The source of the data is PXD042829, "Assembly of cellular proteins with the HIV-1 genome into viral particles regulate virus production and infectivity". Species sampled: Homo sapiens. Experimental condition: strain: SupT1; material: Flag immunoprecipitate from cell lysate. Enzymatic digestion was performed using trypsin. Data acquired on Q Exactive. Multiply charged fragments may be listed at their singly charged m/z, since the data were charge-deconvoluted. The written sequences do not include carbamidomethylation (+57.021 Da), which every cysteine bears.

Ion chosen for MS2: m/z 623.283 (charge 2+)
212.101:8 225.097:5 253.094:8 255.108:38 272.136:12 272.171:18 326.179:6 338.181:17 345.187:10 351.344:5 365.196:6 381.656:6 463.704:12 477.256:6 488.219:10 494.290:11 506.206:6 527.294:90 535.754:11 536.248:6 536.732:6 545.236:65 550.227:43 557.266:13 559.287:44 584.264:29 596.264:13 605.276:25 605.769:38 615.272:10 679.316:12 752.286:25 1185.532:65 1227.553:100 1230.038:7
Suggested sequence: DRYDSDRYR
Confidence in the match: 99%
Other contenders: -
Formula: C51H76N18O19
Calculated mass: 1244.5534 Da
Bond coverage: 4 of 8
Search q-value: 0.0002
Source protein: Eukaryotic translation initiation factor 4B (EIF4B, P23588)
Residues: 226-234
Order not fixed by the main ion series: D1-R2, Y3-D4, S5-D6, Y8-R9
What each peak is:
m/z 255.108: b2-NH3
m/z 272.136: b2
m/z 338.181: y2
m/z 477.256: y3-NH3
m/z 494.290: y3
m/z 550.227: b4
m/z 557.266: y8-NH3++
m/z 679.316: y5-NH3
m/z 752.286: b6